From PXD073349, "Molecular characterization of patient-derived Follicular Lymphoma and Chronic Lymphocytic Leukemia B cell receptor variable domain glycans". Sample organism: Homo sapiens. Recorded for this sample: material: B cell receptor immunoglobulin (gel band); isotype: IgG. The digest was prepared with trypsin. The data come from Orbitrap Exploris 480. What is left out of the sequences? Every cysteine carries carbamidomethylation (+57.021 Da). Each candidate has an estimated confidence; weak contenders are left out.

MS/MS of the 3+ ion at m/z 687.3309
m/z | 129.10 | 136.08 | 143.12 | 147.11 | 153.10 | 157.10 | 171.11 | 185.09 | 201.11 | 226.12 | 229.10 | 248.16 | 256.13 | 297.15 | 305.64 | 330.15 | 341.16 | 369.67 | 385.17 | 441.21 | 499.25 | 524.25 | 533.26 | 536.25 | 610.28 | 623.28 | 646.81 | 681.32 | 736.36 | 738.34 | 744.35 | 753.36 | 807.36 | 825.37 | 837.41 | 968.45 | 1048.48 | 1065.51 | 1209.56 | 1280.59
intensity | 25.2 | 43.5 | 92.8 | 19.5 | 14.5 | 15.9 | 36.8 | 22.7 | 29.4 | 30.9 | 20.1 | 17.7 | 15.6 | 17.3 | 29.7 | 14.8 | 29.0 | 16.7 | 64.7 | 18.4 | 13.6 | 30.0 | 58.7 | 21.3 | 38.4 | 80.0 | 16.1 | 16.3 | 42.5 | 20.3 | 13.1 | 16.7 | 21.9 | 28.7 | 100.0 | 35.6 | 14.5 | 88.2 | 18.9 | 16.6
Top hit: AVPSAEPQAGSPMTLSCQTK (confidence 99%)
Formula: C85H142N24O31S2
Explained intensity: 83%
Bonds covered: 12 of 19
Protein match: Fc receptor-like A (FCRLA, Q7L513)
Neutral mass: 2058.971 Da
Stretches of unproven order: A1-V2, P3-E6, P7-Q8, G10-S11, C17-Q18
Peak labels: 837.41 y7, 143.12 a2, 1065.51 y9, 623.28 y5, 385.17 internal PSAE, 533.26 y9(2+), 736.36 y6, 610.28 internal PSAEPQ, 171.11 b2, 968.45 y8, 226.12 internal PQ, 524.25 y9-H2O(2+), 201.11 internal PM-CO, 129.10 y1-H2O, 185.09 internal PS, 536.25 y4, 229.10 internal PM, 147.11 y1, 1209.56 y11, 441.21 internal PQAGS, 248.16 y2, 297.15 internal PQA, 753.36 y14(2+), 1280.59 y12, 681.32 precursor-H2O(3+), 157.10 internal PS-CO, 256.13 internal PSA, 330.15 internal PMT, 153.10 b2-H2O, 1048.48 y9-NH3, 744.35 y14-H2O(2+)